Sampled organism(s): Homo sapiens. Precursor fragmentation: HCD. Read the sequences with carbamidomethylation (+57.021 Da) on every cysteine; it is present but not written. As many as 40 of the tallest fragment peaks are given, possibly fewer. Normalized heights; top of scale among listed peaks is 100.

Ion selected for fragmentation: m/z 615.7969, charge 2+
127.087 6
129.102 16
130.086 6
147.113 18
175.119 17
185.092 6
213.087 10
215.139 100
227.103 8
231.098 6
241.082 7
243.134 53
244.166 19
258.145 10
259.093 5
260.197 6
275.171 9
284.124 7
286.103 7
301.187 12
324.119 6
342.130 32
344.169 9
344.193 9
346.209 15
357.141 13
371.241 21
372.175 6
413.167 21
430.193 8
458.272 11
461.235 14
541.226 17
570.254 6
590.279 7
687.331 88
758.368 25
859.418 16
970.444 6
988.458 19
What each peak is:
y1-H2O 129.102
y1-NH3 130.086
y1 147.113
int ET-H2O 213.087
a2 215.139
int PE 227.103
int ET 231.098
int EE-H2O 241.082
b2 243.134
y2-NH3 258.145
int EE 259.093
y2 275.171
int PED-H2O 324.119
int PED 342.130
y6²⁺ 344.169
y3 346.209
b3 372.175
int APED 413.167
y4 461.235
int PEDAQ 541.226
y5 590.279
y6 687.331
y7 758.368
y8 859.418
y9-H2O 970.444
y9 988.458
Candidate peptides:
- LEETAPEDAQK (0.99)
Error: +1.4 ppm
Intensity explained: 78%
Residues whose order the peaks leave open: L1-E2